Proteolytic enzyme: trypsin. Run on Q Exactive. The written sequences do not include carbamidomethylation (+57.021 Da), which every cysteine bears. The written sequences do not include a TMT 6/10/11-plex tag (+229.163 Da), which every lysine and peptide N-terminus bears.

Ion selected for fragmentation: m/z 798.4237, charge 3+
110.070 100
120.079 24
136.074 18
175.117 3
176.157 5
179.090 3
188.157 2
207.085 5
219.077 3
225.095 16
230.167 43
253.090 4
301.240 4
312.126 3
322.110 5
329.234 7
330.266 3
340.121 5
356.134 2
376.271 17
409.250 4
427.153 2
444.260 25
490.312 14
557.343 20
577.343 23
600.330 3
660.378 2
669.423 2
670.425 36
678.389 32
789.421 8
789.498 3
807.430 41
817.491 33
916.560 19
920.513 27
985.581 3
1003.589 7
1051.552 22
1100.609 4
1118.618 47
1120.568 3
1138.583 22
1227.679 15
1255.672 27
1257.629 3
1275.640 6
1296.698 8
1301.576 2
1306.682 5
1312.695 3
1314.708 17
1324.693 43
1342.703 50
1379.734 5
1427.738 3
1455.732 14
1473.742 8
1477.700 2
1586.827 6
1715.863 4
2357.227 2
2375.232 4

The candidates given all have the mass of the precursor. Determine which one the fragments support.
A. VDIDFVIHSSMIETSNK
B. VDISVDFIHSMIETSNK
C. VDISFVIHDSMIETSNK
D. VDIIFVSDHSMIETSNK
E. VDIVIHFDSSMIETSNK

Answer: D, VDIIFVSDHSMIETSNK. b and y ions matched: 16 for A, 18 for B, 17 for C, 23 for D and 16 for E.

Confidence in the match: very high
Peaks accounted for:
376.271,y1
490.312,y2
577.343,y3
678.389,y4
807.430,y5
920.513,y6
1051.552,y7
1138.583,y8
1275.640,y9
1477.700,y11
329.234,b1
444.260,b2
557.343,b3
670.425,b4
817.491,b5
916.560,b6
1003.589,b7
1118.618,b8
1255.672,b9
1342.703,b10
1473.742,b11
1586.827,b12
1715.863,b13
660.378,y4-H2O
789.421,y5-H2O
1120.568,y8-H2O
1257.629,y9-H2O
985.581,b7-H2O
1100.609,b8-H2O
1324.693,b10-H2O
1455.732,b11-H2O
301.240,a1
789.498,a5
1227.679,a9
1314.708,a10
207.085,int HS-H2O
219.077,int SM
225.095,int HS
253.090,int DH
322.110,int SDH-H2O
340.121,int SDH
356.134,int HSM
427.153,int SDHS
110.070,imm. H
120.079,imm. F
230.167,intact tag